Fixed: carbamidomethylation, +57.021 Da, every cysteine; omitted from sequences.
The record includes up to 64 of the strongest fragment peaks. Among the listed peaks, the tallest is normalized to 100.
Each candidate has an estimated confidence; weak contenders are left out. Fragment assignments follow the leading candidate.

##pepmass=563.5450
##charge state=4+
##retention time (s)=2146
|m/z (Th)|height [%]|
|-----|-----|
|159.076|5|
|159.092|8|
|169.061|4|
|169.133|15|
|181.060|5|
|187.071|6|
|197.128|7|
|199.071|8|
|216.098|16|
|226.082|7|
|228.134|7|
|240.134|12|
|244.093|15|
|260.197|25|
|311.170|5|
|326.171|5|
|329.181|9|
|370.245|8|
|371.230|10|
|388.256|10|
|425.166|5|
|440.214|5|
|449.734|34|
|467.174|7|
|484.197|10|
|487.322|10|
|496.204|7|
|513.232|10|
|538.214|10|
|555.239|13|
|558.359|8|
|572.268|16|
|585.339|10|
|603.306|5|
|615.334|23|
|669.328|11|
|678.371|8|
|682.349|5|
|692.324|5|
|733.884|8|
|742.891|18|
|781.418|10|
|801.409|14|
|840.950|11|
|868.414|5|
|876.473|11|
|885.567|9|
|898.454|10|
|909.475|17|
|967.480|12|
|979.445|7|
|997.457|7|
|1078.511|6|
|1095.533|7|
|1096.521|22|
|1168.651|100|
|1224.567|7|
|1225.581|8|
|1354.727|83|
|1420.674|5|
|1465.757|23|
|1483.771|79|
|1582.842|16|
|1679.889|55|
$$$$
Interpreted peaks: 159.076 -> int EG-CO, 169.061 -> int EG-H2O, 169.133 -> int PV-CO, 187.071 -> int EG, 197.128 -> int PV, 216.098 -> a2, 226.082 -> b2-H2O, 228.134 -> int VQ, 244.093 -> b2, 260.197 -> y2, 311.170 -> int EKA-H2O, 326.171 -> int PVE, 329.181 -> int EKA, 370.245 -> y3-H2O, 371.230 -> y3-NH3, 388.256 -> y3, 440.214 -> b8-H2O 2+, 484.197 -> b4-NH3, 487.322 -> y4, 555.239 -> b5-NH3, 558.359 -> y5, 572.268 -> b5, 669.328 -> b6, 682.349 -> int PERDLA, 733.884 -> y13-NH3 2+, 1168.651 -> y10, 1354.727 -> y12, 1465.757 -> y13-H2O, 1483.771 -> y13, 1582.842 -> y14, 1679.889 -> y15
Possible peptides:
  NEEKAPVEGEPERDLAVQLK (prob. 99%)
Precursor mass error: +0.8 ppm; Share of listed intensity explained: 63%; Bond coverage: 10 of 19; Species: Sordaria macrospora

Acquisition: The sample originates from Sordaria macrospora. Sample conditions: strain: R19027 (wild type); genotype: wild type; genome: PRJNA391581; material: mycelium; time: 7 days; medium: BMM liquid medium; method: trypsin digestion, pH 8. Digestion was done with trypsin.